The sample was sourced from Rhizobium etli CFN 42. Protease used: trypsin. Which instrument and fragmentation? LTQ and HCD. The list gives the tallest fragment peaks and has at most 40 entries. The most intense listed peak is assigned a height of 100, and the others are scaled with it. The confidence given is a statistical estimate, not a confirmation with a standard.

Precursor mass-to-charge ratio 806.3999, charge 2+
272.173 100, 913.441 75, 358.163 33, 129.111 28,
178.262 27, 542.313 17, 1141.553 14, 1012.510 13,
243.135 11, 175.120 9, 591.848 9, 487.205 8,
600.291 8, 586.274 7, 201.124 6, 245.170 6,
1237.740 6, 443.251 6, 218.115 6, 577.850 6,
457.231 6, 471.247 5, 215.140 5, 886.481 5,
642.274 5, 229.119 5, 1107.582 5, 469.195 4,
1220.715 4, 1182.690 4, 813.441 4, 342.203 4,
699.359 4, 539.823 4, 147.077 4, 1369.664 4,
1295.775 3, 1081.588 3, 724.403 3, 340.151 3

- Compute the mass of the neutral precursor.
  The calculation (m/z − 1.00728) × 2 returns 1610.785 Da.

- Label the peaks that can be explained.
  y1 +R 175.120, y2 +P 272.173, y9 913.441, y10 +V 1012.510, y11 +E 1141.553, y13 +DI 1369.664, b2 +LE 243.135, b3 +D 358.163, b4 +I 471.247, b5 +E 600.291, b6 +V 699.359, b3-H2O 340.151, a2 215.140, a4 443.251, int DI-CO 201.124, int DI 229.119, int IEV 342.203, int DIEV 457.231, int EDIE 487.205

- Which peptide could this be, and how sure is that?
  LEDIEVPESAAADPR (0.99)

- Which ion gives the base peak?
  m/z: 272.173 | Ion: y2 | Description: the last 2 residues (PR), charge 1+

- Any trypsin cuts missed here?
  Zero missed sites.